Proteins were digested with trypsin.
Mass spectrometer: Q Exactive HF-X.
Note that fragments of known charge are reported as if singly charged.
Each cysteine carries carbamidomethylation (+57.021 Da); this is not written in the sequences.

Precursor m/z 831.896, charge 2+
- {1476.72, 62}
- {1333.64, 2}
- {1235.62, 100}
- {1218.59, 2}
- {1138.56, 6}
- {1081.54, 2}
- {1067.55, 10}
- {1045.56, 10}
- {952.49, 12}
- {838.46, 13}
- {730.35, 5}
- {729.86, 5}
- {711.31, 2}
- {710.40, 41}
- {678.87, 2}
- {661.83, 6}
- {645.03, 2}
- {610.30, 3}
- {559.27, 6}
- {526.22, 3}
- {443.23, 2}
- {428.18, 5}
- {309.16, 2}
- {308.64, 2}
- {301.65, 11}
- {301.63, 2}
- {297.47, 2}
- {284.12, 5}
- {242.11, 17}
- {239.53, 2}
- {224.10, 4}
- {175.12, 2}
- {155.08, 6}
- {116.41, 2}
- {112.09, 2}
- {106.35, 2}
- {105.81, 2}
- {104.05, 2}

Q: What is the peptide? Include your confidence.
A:
1. GEPGSPGENGAPGQVGPR [99%]

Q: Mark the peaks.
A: imm. R-NH3 at 112.09, PG internal at 155.08, y1 at 175.12, PGS-H2O internal at 224.10, PGS internal at 242.11, b3 at 284.12, b5 at 428.18, PGENGA internal at 526.22, y14^2 at 661.83, y7 at 710.40, y16-H2O^2 at 729.86, y16-NH3^2 at 730.35, y9 at 838.46, y10 at 952.49, y11 at 1081.54, y12 at 1138.56, y13-NH3 at 1218.59, y13 at 1235.62, y16 at 1476.72

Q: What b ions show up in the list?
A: b3 and b5.

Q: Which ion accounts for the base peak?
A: Peak at m/z 1235.62, assigned y13: the last 13 residues (PGENGAPGQVGPR), charge 1+.

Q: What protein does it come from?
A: Collagen alpha-1(II) chain (col1a1.S, Q802B5), residues 273 to 290 (not unique: other genes encoding it, 3).

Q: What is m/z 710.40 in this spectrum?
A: That's y7 at m/z 710.40, in other words the last 7 residues (PGQVGPR), charge 1+.